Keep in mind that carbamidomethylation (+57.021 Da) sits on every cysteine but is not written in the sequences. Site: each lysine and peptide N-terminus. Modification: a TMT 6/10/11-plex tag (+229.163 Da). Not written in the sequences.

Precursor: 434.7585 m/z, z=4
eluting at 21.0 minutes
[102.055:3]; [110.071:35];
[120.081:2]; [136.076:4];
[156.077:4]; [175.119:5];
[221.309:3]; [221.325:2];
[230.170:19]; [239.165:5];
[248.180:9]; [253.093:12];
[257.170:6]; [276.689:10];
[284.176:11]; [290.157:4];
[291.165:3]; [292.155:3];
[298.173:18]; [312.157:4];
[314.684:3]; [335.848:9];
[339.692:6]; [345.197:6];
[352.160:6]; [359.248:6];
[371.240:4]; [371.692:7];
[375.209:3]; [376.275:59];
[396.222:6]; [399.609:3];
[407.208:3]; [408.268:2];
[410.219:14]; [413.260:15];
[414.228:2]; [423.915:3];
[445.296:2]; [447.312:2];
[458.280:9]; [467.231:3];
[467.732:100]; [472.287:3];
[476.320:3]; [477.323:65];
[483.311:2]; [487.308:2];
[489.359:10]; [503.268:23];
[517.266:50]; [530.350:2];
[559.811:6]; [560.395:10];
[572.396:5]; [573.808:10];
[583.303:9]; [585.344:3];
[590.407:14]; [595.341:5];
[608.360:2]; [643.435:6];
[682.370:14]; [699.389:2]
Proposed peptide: ESHVHDVIITK
Confidence in the match: high
Elemental formula: C72[13C]8H132N18[15N]2O22 | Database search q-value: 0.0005 | Protein: Inosine-5'-monophosphate dehydrogenase (guaB, A0A6P1ZEJ9) | Location: 469-479 | Species: Oceanidesulfovibrio marinus | Observed mass: 1735.005 Da
Peak identities:
mz,ion
102.055,imm E
110.071,imm H
230.170,cleaved tag
239.165,y2 2+
253.093,int HD
292.155,b3 2+
312.157,b6 3+
352.160,int VHD
359.248,y1-NH3
376.275,y1
410.219,b5 2+
467.732,b6 2+
477.323,y2
517.266,b7 2+
572.396,y3-H2O
573.808,b8 2+
583.303,b3
590.407,y3
682.370,b4

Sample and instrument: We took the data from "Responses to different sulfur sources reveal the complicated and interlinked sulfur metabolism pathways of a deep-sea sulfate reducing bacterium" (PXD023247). Sampled organism(s): Oceanidesulfovibrio marinus. The peptides result from digestion with trypsin. Instrument and fragmentation method: Q Exactive Plus, HCD.